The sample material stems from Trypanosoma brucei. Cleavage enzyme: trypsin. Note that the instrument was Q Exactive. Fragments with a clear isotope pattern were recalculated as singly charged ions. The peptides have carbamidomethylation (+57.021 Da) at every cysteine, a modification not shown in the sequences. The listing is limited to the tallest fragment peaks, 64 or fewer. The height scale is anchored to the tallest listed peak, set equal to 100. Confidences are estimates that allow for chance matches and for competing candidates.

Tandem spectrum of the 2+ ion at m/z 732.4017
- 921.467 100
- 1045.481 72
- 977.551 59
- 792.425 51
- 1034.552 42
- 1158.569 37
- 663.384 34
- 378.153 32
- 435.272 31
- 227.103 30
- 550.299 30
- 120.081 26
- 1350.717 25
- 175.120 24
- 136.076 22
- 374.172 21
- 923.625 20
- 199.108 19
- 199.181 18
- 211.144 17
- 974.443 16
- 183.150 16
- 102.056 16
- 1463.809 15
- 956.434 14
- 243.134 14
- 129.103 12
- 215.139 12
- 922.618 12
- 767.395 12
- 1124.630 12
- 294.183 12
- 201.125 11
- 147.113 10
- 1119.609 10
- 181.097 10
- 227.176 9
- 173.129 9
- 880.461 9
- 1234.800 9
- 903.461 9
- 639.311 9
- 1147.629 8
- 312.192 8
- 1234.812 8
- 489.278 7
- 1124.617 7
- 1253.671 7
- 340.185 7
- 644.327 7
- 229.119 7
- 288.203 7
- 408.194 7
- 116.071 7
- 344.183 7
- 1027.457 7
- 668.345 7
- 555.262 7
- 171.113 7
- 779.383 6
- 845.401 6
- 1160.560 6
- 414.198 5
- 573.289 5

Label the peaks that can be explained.
102.056 -> immonium E | 120.081 -> immonium F | 129.103 -> y1-H2O | 147.113 -> y1 | 183.150 -> a2 | 211.144 -> b2 | 312.192 -> a3 | 340.185 -> b3 | 408.194 -> y3 | 489.278 -> y8++ | 555.262 -> y4 | 668.345 -> y5 | 977.551 -> y8 | 1124.617 -> y9 | 1253.671 -> y10 | 1350.717 -> y11

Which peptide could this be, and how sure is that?
1. IPEFPIVLFCTK (99%)